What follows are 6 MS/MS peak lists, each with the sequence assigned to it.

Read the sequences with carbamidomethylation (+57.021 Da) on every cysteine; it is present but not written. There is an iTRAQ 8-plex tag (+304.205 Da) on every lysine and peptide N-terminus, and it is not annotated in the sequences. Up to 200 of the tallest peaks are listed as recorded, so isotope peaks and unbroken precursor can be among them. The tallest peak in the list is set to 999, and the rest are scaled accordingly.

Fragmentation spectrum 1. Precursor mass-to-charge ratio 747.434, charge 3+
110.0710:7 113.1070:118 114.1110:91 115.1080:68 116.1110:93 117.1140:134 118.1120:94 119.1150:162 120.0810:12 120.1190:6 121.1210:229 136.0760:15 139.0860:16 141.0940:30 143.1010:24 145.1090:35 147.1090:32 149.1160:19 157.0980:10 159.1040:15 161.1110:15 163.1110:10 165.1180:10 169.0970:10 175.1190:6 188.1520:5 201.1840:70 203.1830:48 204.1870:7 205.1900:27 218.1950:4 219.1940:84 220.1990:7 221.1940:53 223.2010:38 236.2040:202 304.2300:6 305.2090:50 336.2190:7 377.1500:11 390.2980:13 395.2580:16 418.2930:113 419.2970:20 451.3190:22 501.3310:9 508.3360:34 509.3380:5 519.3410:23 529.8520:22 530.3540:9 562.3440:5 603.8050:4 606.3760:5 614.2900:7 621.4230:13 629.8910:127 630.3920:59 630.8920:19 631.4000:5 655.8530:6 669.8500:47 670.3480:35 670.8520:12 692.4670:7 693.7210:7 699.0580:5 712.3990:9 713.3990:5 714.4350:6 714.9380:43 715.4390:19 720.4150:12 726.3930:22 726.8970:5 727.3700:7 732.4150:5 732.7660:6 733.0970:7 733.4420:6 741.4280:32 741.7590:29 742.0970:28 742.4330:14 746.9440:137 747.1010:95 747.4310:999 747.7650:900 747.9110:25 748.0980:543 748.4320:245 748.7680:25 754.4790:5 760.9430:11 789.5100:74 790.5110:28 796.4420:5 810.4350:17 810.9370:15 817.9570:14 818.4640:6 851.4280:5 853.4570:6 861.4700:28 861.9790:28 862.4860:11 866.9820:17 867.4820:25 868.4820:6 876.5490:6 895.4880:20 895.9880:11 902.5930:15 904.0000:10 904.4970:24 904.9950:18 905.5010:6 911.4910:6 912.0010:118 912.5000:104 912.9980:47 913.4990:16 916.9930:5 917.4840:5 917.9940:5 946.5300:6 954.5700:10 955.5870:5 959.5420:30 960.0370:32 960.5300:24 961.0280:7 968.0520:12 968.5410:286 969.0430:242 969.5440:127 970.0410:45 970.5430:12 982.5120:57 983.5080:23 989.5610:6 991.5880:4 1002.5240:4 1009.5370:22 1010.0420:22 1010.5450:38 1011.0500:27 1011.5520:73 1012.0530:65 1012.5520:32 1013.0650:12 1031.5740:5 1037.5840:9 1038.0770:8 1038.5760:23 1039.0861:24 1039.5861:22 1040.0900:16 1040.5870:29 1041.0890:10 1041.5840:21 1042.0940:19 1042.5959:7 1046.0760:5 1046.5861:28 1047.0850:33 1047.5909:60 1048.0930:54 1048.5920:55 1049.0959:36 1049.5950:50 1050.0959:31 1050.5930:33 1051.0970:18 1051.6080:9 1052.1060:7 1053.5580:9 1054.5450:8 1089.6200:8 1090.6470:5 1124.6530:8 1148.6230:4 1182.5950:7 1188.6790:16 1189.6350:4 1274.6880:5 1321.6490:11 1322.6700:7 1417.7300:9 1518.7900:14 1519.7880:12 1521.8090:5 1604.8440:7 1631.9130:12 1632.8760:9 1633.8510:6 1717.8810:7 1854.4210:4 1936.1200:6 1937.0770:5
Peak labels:
y1 +K 451.3190
y2 +G 508.3360
y3 +I 621.4230
y4 +A 692.4670
y5 +P 789.5100
y5++ 395.2580
y6 +I 902.5930
y7++ +R 529.8520
y9++ +AE 629.8910
y11++ +FD 760.9430
y12++ +N 817.9570
y13++ +S 861.4700
y14++ +T 912.0010
b1 +L 418.2930
b2 +T 519.3410
b3 +S 606.3760
b4 +N 720.4150
b5 +F 867.4820
b6 +D 982.5120
b7 +A 1053.5580
b8 +E 1182.5950
b9++ +R 669.8500
b10++ +I 726.3930
b12++ +PA 810.4350
b13++ +I 866.9820
b14++ +G 895.4880
b2-H2O 501.3310
b9-NH3 1321.6490
a1 390.2980
parent-H2O+++ 741.4280
parent+++ 747.4310
cleaved tag 305.2090
reporter 113.1070
reporter 114.1110
reporter 115.1080
reporter 116.1110
reporter 117.1140
reporter 118.1120
reporter 119.1150
reporter 120.1190
reporter 121.1210
b1 isotope 419.2970
y2 isotope 509.3380
y7++ isotope 530.3540
y9++ isotope 630.3920
y9++ 2nd isotope 630.8920
b9++ isotope 670.3480
b9++ 2nd isotope 670.8520
b10++ isotope 726.8970
parent-H2O+++ isotope 741.7590
parent-H2O+++ 2nd isotope 742.0970
parent-H2O+++ 3rd isotope 742.4330
parent+++ isotope 747.7650
parent+++ 2nd isotope 748.0980
parent+++ 3rd isotope 748.4320
y5 isotope 790.5110
b12++ isotope 810.9370
y12++ isotope 818.4640
y13++ isotope 861.9790
y13++ 2nd isotope 862.4860
b5 isotope 868.4820
b14++ isotope 895.9880
y14++ isotope 912.5000
y14++ 2nd isotope 912.9980
y14++ 3rd isotope 913.4990
b6 isotope 983.5080
Sequence: LTSNFDAERIPAIGK
Confidence: 99%
Chemical formula: C86[13C]14H166N26[15N]2O29
Calculated monoisotopic mass: 2239.2786 Da
Explained intensity: 61%
Source protein: Acetyl-coa carboxylase (ACC1, B7G7S4)

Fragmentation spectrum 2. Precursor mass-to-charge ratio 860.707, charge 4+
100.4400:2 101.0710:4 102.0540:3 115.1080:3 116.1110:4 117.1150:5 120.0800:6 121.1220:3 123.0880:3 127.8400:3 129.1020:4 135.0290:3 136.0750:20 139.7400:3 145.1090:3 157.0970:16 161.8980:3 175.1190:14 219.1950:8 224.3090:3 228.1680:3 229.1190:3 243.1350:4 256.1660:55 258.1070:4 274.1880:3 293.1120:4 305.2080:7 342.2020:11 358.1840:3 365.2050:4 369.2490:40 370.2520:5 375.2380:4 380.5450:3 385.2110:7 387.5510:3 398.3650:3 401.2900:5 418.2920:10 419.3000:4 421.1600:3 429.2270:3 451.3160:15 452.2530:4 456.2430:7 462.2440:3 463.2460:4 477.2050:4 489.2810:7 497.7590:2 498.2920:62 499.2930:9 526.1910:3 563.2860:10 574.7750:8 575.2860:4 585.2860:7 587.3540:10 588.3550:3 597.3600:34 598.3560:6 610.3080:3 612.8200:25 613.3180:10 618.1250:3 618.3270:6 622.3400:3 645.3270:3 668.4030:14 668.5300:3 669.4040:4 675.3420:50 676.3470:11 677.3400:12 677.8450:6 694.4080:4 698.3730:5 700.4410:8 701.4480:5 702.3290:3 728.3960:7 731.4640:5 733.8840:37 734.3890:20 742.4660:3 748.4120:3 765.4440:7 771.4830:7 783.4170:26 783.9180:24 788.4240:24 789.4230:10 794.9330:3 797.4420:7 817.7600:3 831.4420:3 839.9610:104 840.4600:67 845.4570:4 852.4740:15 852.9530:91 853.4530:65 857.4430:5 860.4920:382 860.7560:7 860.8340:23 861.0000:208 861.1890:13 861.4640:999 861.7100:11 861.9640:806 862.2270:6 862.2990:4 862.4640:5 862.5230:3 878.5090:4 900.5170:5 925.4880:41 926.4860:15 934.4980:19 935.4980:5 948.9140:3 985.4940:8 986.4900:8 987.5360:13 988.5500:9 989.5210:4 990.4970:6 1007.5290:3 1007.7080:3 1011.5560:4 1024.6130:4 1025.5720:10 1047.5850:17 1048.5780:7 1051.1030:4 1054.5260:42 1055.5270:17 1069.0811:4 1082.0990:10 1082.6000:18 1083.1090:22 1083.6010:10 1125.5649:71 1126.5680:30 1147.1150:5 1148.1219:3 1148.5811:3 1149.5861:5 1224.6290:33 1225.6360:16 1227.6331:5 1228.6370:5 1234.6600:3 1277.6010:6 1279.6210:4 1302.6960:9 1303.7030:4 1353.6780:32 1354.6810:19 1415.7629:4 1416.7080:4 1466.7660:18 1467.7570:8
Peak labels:
y1 +R 175.1190
y3 +LI 401.2900
y5 +AD 587.3540
y6 +L 700.4410
y7 +A 771.4830
y8 +E 900.5170
y9 +S 987.5360
y17++ 1082.0990
b1 +M(ox) 452.2530
b3 +YI 728.3960
b4 +E 857.4430
b5 +Q 985.4940
b6 +Y 1148.5811
b7 +E 1277.6010
y6-NH3++ 342.2020
Imm-Q 101.0710
Imm-E 102.0540
Imm-Y 136.0750
reporter 115.1080
reporter 116.1110
reporter 117.1150
reporter 121.1220
y5 isotope 588.3550
y6 isotope 701.4480
b5 isotope 986.4900
y17++ isotope 1082.6000
y17++ 2nd isotope 1083.1090
b6 isotope 1149.5861
Sequence: M(ox)YIEQYEPTKIDM(ox)VASEALADLIR
Confidence: 90%
Chemical formula: C138[13C]14H247N35[15N]2O48S2
Calculated monoisotopic mass: 3438.7876 Da
Explained intensity: 5%
Source protein: UDP-Glucose-Pyrophosphorylase/Phosphoglucomutase (UGP/PGM, B7GE51)

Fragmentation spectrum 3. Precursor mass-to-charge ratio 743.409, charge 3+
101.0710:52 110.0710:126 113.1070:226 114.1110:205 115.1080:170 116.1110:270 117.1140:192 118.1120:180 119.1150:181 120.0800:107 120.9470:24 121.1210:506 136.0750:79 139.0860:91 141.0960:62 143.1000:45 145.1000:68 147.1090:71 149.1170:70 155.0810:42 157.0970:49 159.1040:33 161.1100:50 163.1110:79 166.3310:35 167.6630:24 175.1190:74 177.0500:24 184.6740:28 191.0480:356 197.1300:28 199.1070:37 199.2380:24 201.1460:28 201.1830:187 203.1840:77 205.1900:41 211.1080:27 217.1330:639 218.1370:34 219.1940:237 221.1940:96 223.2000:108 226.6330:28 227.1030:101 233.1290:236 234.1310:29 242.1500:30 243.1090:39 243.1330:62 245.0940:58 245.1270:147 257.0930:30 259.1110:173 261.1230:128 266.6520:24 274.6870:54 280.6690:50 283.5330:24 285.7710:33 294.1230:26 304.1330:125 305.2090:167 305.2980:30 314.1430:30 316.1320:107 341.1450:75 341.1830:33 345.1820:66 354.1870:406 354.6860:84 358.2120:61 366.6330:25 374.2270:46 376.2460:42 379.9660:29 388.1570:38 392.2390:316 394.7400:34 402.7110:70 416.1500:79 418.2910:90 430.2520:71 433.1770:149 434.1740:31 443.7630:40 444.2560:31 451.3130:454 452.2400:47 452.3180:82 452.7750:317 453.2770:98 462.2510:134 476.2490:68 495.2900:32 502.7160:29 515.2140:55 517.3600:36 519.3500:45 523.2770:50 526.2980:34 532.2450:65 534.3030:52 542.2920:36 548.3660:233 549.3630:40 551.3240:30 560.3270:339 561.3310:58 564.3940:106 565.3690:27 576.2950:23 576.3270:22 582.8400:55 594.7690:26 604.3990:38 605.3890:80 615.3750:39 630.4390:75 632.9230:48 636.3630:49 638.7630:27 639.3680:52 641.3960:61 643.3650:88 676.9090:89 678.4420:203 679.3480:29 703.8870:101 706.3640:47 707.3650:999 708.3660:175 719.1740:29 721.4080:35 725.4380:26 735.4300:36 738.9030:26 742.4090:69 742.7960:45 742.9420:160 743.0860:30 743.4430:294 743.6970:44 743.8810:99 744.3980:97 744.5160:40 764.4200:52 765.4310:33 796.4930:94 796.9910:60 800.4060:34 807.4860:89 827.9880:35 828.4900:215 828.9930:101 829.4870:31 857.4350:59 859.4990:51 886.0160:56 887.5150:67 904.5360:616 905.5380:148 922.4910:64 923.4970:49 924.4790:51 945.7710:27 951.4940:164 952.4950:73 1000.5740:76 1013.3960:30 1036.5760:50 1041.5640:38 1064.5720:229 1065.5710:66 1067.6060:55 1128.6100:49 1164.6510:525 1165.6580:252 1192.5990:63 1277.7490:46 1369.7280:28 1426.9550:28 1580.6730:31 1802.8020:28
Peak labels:
y1 +K 451.3130
y2 +L 564.3940
y3 +N 678.4420
y4 +E 807.4860
y5 +P 904.5360
y5++ 452.7750
y6 +Y 1067.6060
y6++ 534.3030
y7 +P 1164.6510
y7++ 582.8400
y8 +L 1277.7490
y8++ 639.3680
b1 +S 392.2390
b3 +PA 560.3270
b4 +M(ox) 707.3650
b6 +PF 951.4940
b7 +L 1064.5720
y5-NH3 887.5150
y5-H2O++ 443.7630
y5-NH3++ 444.2560
y9-H2O++ 703.8870
b4-CH4SO 643.3650
b7-CH4SO 1000.5740
a6 923.4970
a7 1036.5760
internal PAM(ox) 316.1320
internal PEN 341.1450
internal PFL 358.2120
Imm-Y 136.0750
cleaved tag 305.2090
reporter 113.1070
reporter 114.1110
reporter 115.1080
reporter 116.1110
reporter 117.1140
reporter 118.1120
reporter 119.1150
reporter 121.1210
y1 isotope 452.3180
y5++ isotope 453.2770
b3 isotope 561.3310
b4 isotope 708.3660
y5 isotope 905.5380
b6 isotope 952.4950
b7 isotope 1065.5710
y7 isotope 1165.6580
Sequence: SPAM(ox)PFLPYPENLK
Confidence: 99%
Chemical formula: C90[13C]14H162N22[15N]2O27S
Calculated monoisotopic mass: 2227.2172 Da
Explained intensity: 47%
Source protein: Protein fucoxanthin chlorophyll a/c protein (Lhcr12, B7FQE0)

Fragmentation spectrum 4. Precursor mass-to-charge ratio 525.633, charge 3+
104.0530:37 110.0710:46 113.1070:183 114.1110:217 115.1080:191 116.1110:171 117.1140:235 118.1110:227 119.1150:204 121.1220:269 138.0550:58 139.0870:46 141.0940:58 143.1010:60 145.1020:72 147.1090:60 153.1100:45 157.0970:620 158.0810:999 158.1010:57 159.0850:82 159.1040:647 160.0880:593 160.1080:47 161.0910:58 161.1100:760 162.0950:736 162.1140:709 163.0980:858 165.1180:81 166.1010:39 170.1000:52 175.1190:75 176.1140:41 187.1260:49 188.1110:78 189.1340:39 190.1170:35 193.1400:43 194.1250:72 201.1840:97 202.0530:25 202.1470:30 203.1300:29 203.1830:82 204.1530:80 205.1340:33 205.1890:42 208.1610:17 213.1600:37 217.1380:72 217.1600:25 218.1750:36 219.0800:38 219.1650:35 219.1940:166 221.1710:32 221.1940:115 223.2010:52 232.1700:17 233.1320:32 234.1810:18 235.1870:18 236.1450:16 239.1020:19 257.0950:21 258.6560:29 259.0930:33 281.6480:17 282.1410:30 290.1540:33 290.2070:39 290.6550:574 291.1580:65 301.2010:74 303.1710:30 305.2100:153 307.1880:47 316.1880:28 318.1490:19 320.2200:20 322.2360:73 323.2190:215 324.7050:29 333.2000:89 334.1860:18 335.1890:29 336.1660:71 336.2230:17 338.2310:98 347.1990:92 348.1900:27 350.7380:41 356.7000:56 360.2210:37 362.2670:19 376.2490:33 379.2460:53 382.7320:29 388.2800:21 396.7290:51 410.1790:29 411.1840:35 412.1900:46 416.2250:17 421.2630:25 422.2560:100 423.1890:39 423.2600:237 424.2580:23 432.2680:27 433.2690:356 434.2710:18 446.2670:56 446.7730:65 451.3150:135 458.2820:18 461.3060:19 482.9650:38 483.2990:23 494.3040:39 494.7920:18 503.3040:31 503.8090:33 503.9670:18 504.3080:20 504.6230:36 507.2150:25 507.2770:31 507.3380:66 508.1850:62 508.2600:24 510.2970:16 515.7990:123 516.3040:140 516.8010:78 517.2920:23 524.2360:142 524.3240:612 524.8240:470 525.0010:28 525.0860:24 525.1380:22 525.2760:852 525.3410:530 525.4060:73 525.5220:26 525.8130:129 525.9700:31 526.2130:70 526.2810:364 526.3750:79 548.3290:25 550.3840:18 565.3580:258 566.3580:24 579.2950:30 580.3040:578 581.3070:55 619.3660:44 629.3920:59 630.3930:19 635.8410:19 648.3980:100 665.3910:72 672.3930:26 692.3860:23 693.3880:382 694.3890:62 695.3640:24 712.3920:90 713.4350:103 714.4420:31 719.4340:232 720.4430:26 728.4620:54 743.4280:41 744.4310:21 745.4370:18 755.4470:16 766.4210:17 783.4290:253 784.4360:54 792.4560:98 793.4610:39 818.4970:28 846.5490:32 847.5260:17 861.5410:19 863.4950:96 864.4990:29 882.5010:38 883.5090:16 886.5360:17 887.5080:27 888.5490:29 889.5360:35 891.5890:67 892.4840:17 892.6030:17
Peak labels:
y1 +K 451.3150
y2 +N 565.3580
y3 +M(ox) 712.3920
y3++ 356.7000
y4 +A 783.4290
y5 +V 882.5010
b1 +Q 433.2690
b2 +M(ox) 580.3040
b3 +I 693.3880
b4 +V 792.4560
b5 +A 863.4950
y2-NH3 548.3290
y3-CH4SO 648.3980
y3-NH3 695.3640
y3-NH3++ 348.1900
y4-CH4SO 719.4340
y5-CH4SO 818.4970
b2-CH4SO 516.3040
b3-CH4SO 629.3920
b4-CH4SO 728.4620
a3 665.3910
Imm-M 104.0530
cleaved tag 305.2100
reporter 113.1070
reporter 114.1110
reporter 115.1080
reporter 116.1110
reporter 117.1140
reporter 118.1110
reporter 119.1150
reporter 121.1220
b1 isotope 434.2710
y2 isotope 566.3580
b2 isotope 581.3070
b3-CH4SO isotope 630.3930
b3 isotope 694.3890
y4-CH4SO isotope 720.4430
y4 isotope 784.4360
b4 isotope 793.4610
b5 isotope 864.4990
y5 isotope 883.5090
Sequence: QM(ox)IVAM(ox)NK
Confidence: 99%
Chemical formula: C53[13C]14H119N17[15N]2O19S2
Calculated monoisotopic mass: 1573.8781 Da
Explained intensity: 25%
Source protein: Elongation factor 1 alpha (Q5EUA2)

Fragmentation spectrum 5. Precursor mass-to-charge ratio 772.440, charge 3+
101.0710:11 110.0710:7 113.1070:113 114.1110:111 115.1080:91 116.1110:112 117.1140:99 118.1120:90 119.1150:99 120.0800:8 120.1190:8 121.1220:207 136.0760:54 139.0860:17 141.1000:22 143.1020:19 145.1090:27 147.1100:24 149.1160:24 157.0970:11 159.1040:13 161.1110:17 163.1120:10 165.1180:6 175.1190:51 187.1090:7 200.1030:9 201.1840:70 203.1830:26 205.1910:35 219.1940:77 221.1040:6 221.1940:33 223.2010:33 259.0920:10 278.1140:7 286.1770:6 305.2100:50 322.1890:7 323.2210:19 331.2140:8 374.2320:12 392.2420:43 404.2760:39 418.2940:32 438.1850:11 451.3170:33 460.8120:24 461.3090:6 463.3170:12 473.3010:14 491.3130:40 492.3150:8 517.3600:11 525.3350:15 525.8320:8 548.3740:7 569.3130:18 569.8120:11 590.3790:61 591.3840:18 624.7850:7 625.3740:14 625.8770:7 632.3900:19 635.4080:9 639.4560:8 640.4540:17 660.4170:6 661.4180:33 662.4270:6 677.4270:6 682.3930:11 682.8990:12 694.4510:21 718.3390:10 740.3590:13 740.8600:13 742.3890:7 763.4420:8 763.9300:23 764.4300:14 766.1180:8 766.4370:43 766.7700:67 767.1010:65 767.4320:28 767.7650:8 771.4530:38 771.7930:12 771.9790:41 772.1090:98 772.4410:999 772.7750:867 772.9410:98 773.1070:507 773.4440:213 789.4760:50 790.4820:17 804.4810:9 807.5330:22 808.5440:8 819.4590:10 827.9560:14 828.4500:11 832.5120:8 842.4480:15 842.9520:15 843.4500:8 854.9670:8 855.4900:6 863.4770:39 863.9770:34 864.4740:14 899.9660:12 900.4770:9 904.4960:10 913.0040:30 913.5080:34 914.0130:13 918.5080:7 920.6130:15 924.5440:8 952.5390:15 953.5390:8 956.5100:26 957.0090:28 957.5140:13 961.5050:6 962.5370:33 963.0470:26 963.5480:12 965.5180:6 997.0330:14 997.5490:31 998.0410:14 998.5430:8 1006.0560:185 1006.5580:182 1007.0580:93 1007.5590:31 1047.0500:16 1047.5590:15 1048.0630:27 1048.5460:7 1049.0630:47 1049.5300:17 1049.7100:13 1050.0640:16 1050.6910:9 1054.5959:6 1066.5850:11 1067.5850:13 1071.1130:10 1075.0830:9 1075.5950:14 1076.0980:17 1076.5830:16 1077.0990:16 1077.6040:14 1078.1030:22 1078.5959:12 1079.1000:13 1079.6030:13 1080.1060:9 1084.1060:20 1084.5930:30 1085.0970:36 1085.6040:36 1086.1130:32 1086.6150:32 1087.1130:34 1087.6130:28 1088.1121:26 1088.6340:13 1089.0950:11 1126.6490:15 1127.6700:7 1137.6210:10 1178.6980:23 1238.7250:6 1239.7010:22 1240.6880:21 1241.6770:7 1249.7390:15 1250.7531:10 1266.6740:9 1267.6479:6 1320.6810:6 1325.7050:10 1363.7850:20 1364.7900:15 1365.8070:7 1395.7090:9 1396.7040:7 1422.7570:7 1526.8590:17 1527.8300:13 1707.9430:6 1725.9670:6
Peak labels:
y1 +R 175.1190
y3 +SK 694.4510
y4 +L 807.5330
y4++ 404.2760
y5 +L 920.6130
y5++ 460.8120
y6++ +E 525.3350
y7 +E 1178.6980
y8 +A 1249.7390
y8++ 625.3740
y9 +N 1363.7850
y9++ 682.3930
y10 +Y 1526.8590
y10++ 763.9300
y11++ +Q 827.9560
y12++ +A 863.4770
y13++ +V 913.0040
y14++ +V 962.5370
b1 +S 392.2420
b2 +V 491.3130
b3 +V 590.3790
b4 +A 661.4180
b5 +Q 789.4760
b6 +Y 952.5390
b7 +N 1066.5850
b8 +A 1137.6210
b9 +E 1266.6740
b10 +E 1395.7090
b14++ 1071.1130
y3-NH3 677.4270
y12-H2O 1707.9430
y12-NH3++ 854.9670
y13-NH3++ 904.4960
b2-H2O 473.3010
a2 463.3170
a6 924.5440
parent-H2O+++ 766.4370
parent-NH3+++ 766.7700
parent+++ 772.4410
Imm-Q 101.0710
Imm-Y 136.0760
cleaved tag 305.2100
reporter 113.1070
reporter 114.1110
reporter 115.1080
reporter 116.1110
reporter 117.1140
reporter 118.1120
reporter 119.1150
reporter 120.1190
reporter 121.1220
b2 isotope 492.3150
y6++ isotope 525.8320
b3 isotope 591.3840
y8++ isotope 625.8770
b4 isotope 662.4270
y9++ isotope 682.8990
y10++ isotope 764.4300
parent-NH3+++ isotope 767.1010
parent-NH3+++ 2nd isotope 767.4320
parent-NH3+++ 3rd isotope 767.7650
parent+++ isotope 772.7750
parent+++ 2nd isotope 773.1070
parent+++ 3rd isotope 773.4440
b5 isotope 790.4820
y12++ isotope 863.9770
y12++ 2nd isotope 864.4740
y13++ isotope 913.5080
y13++ 2nd isotope 914.0130
b6 isotope 953.5390
y14++ isotope 963.0470
y14++ 2nd isotope 963.5480
b7 isotope 1067.5850
y8 isotope 1250.7531
y9 isotope 1364.7900
b10 isotope 1396.7040
Sequence: SVVAQYNAEELLSKR
Confidence: 99%
Chemical formula: C88[13C]14H171N27[15N]2O31
Calculated monoisotopic mass: 2314.3106 Da
Explained intensity: 65%

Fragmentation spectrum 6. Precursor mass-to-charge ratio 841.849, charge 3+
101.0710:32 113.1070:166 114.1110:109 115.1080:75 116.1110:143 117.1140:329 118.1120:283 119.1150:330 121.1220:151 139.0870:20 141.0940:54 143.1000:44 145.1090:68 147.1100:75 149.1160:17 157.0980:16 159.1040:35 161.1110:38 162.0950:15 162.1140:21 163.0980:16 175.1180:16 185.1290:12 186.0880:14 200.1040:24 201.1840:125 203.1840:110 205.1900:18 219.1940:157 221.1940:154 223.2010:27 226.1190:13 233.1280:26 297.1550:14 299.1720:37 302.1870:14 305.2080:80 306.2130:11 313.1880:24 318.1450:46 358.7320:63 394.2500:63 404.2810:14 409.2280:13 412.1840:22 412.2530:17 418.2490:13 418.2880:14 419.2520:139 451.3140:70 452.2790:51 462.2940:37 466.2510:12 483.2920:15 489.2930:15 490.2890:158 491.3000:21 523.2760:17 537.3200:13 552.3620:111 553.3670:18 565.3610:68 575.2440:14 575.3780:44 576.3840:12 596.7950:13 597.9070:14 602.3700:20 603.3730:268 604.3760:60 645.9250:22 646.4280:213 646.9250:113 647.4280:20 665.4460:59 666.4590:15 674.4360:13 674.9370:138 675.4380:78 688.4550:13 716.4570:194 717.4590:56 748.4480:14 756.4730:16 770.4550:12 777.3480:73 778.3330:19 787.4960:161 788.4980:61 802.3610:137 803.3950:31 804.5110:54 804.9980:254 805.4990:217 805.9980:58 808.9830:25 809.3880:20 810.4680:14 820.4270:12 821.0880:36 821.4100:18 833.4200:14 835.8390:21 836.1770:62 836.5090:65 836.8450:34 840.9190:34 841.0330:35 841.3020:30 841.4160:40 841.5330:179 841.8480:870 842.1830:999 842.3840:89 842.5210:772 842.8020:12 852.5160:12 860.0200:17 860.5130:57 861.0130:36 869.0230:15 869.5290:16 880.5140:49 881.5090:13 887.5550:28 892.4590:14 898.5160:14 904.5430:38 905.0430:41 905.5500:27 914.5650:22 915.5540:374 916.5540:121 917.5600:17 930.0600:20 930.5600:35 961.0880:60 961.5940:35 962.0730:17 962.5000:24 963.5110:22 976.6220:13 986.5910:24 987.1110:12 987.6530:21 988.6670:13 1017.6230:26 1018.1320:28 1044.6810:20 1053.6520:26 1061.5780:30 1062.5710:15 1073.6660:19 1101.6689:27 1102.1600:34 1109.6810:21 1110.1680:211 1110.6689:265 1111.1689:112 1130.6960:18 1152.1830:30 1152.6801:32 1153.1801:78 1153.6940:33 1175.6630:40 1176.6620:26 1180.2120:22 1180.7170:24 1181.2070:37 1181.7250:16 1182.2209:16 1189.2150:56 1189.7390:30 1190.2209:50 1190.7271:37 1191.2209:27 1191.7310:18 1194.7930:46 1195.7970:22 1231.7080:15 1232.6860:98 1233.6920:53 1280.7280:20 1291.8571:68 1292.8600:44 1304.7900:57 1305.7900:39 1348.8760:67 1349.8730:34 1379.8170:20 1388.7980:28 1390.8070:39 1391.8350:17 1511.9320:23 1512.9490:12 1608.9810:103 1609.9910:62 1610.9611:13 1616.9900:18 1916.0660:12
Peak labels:
y1 +K 451.3140
y2 +T 552.3620
y3 +I 665.4460
y5 +PK 1194.7930
y5++ 597.9070
y6 +P 1291.8571
y6++ 646.4280
y7 +G 1348.8760
y7++ 674.9370
y8 +Y 1511.9320
y8++ 756.4730
y9 +P 1608.9810
y9++ 804.9980
y10++ +Q 869.0230
y11++ +A 904.5430
y12++ +I 961.0880
y13++ +I 1017.6230
b1 +N 419.2520
b2 +A 490.2890
b3 +I 603.3730
b4 +I 716.4570
b5 +A 787.4960
b6 +Q 915.5540
b8 +PY 1175.6630
b9 +G 1232.6860
b12++ +PPK 930.0600
b13++ +I 986.5910
y10-H2O++ 860.0200
y10-NH3++ 860.5130
b5-NH3 770.4550
b6-NH3 898.5160
a2 462.2940
a3 575.3780
a6 887.5550
parent-H2O+++ 835.8390
parent-NH3+++ 836.1770
parent+++ 841.8480
internal AI 185.1290
internal AQ 200.1040
internal QP 226.1190
internal AQP 297.1550
internal IAQ 313.1880
internal PYG 318.1450
Imm-Q 101.0710
reporter 113.1070
reporter 114.1110
reporter 115.1080
reporter 116.1110
reporter 117.1140
reporter 118.1120
reporter 119.1150
reporter 121.1220
y2 isotope 553.3670
a3 isotope 576.3840
b3 isotope 604.3760
y6++ isotope 646.9250
y6++ 2nd isotope 647.4280
y7++ isotope 675.4380
b4 isotope 717.4590
b5 isotope 788.4980
y9++ isotope 805.4990
y9++ 2nd isotope 805.9980
parent-NH3+++ isotope 836.5090
parent-NH3+++ 2nd isotope 836.8450
parent+++ isotope 842.1830
parent+++ 2nd isotope 842.5210
y10-NH3++ isotope 861.0130
y10++ isotope 869.5290
y11++ isotope 905.0430
y11++ 2nd isotope 905.5500
b6 isotope 916.5540
b6 2nd isotope 917.5600
b12++ isotope 930.5600
y12++ isotope 961.5940
y13++ isotope 1018.1320
b8 isotope 1176.6620
y5 isotope 1195.7970
b9 isotope 1233.6920
y6 isotope 1292.8600
y7 isotope 1349.8730
y9 isotope 1609.9910
Sequence: NAIIAQPYGPPKITK
Confidence: 99%
Chemical formula: C96[13C]21H195N28[15N]3O29
Calculated monoisotopic mass: 2522.5353 Da
Explained intensity: 67%
Source protein: Mitochondria-targeted chaperonin (CPN60_1, B7FQ72)

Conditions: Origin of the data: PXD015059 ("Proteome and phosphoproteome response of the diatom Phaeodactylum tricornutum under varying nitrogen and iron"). Sample organism: Phaeodactylum tricornutum. Peptides were generated by digestion with trypsin. Instrument for these spectra: LTQ Orbitrap Velos.